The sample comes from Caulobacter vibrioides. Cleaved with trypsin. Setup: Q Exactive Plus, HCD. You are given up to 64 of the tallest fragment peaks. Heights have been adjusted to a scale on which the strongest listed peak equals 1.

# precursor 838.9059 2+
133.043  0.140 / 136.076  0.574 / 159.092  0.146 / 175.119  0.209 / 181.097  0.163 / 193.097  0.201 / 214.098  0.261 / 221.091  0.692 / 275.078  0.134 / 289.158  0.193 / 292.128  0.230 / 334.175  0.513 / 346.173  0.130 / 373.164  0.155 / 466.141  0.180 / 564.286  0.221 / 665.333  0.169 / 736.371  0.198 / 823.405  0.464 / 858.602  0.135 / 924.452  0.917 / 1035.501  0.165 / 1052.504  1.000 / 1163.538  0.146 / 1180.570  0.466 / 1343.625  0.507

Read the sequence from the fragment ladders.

Since the precursor at m/z 838.9059 has charge 2+, its neutral mass is 1675.797 Da.

y series read C-terminus first; origin at water plus a proton (19.018):
y1 175.119: +156.101 = R
y2 289.158: +114.039 = N
y ion 564.286: +275.128 = possibly F + Q, or K + M(+15.99)
y ion 665.333: +101.047 = T
y ion 736.371: +71.038 = A
y ion 823.405: +87.034 = S
y ion 924.452: +101.047 = T
y ion 1052.504: +128.052 = Q
y ion 1180.570: +128.066 = Q
y ion 1343.625: +163.055 = Y
Delta (MH+ - last y): 333.18 = a stretch of undetermined residues

b ladder (N-terminus first), start = proton (1.007):
b2 221.091: +220.084 = possibly G + Y
b3 334.175: +113.084 = L/I

Combined: [220.084 Da]LYQQTSAT[275.128 Da]NR. These steps give only the mass of each gap. Read L as L or I.

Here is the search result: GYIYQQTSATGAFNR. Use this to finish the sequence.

220.084: GY, 220.085 by calculation
275.128: GAF, 275.127 by calculation
The whole peptide comes to 1675.795 Da, against 1675.797 measured.

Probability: 99%
Assignments: 136.076 (Imm-Y) | 175.119 (y1) | 193.097 (a2) | 221.091 (b2) | 289.158 (y2) | 292.128 (internal-YQ) | 334.175 (b3) | 564.286 (y5) | 665.333 (y6) | 736.371 (y7) | 823.405 (y8) | 924.452 (y9) | 1052.504 (y10) | 1163.538 (y11-NH3) | 1180.570 (y11) | 1343.625 (y12)